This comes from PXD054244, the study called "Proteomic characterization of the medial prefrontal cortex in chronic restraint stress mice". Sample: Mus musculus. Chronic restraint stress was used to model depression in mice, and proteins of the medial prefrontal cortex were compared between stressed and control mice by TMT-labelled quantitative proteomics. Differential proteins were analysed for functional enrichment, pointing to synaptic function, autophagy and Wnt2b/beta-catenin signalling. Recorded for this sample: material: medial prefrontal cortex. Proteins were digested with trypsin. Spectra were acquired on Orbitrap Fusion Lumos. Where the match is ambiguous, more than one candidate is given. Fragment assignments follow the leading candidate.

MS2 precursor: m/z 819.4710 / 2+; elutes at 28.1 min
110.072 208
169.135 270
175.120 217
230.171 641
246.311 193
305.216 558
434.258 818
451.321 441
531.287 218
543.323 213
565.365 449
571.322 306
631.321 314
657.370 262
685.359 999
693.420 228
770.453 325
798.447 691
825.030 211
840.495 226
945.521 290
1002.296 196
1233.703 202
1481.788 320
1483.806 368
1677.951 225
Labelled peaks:
451.32	y1
565.37	y2
693.42	y3
840.50	y4
434.26	b1
571.32	b2
685.36	b3
798.45	b4
945.52	b5
543.32	a2
657.37	a3
770.45	a4
110.07	immonium H
305.22	tag ion
Best match: [TMTpro]-EHNIFQNK[TMTpro], probability 99%
Modified residues: a TMTpro tag on the N-terminus and a TMTpro tag on K8
Theoretical neutral mass: 1636.9182 Da
Precursor mass error: +5.6 ppm
Backbone bonds with an ion: 7 of 7
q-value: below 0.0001
Protein: Kinectin (Ktn1, Q61595)